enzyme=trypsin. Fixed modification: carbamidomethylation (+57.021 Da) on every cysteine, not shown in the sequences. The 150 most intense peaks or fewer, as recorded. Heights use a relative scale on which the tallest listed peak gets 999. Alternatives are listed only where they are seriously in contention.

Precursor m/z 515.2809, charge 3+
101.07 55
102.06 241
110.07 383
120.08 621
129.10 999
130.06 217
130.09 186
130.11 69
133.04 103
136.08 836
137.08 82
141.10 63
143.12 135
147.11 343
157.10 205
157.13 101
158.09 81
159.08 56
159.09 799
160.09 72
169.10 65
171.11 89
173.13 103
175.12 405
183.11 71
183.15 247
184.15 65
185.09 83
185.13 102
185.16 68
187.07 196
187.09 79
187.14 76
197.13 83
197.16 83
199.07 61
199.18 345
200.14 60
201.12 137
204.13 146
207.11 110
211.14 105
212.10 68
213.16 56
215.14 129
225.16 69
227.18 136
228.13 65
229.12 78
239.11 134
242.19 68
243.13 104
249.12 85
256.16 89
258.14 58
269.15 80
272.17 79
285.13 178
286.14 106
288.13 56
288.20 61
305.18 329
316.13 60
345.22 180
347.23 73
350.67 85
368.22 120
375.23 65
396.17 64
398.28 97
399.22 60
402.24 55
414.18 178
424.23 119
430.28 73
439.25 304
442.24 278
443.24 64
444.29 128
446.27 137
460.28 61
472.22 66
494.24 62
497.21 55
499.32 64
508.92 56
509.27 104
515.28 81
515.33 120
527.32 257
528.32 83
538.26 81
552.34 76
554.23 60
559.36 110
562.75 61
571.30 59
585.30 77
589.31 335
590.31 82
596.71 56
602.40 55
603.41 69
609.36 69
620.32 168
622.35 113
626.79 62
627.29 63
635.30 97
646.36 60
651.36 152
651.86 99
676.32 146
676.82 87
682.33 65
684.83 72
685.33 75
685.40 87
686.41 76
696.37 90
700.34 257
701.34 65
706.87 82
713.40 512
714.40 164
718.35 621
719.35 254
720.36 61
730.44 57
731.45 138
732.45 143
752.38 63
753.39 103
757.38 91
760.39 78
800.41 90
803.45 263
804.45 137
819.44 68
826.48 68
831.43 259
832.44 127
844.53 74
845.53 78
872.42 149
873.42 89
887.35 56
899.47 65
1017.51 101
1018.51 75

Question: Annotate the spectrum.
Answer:
immonium E: 102.06
immonium H: 110.07
immonium F: 120.08
y1-H2O: 129.10
y1-NH3: 130.09
y1-H2O iso1: 130.11
b3-H2O^2+: 141.10
y1: 147.11
immonium W: 159.09
immonium W iso1: 160.09
y2: 204.13
b2-NH3: 225.16
b2: 242.19
int(GVE): 286.14
y3: 305.18
y6-H2O^2+: 350.67
int(EFH-H2O): 396.17
b4: 398.28
int(LGVE): 399.22
int(EFH): 414.18
y4-H2O: 424.23
y4: 442.24
y4 iso1: 443.24
int(GVEW): 472.22
a5: 499.32
b5: 527.32
b5 iso1: 528.32
y5-H2O: 571.30
y5: 589.31
y5 iso1: 590.31
a6: 685.40
b6-NH3: 696.37
y6-H2O: 700.34
y6-H2O iso1: 701.34
b6: 713.40
b6 iso1: 714.40
y6: 718.35
y6 iso1: 719.35
y6 iso2: 720.36
b7: 826.48
y7: 831.43
y7 iso1: 832.44
y8: 1017.51
y8 iso1: 1018.51

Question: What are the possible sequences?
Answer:
#1 KLGVEWIEFHTGK, confident

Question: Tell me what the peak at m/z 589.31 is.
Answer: The ion y5 accounts for m/z 589.31: the last 5 residues (FHTGK), charge 1+.

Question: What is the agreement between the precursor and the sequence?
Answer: m/z calculated: 515.2804. Resulting error: +0.9 ppm.

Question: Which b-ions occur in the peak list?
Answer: b2, b4, b5, b6 and b7.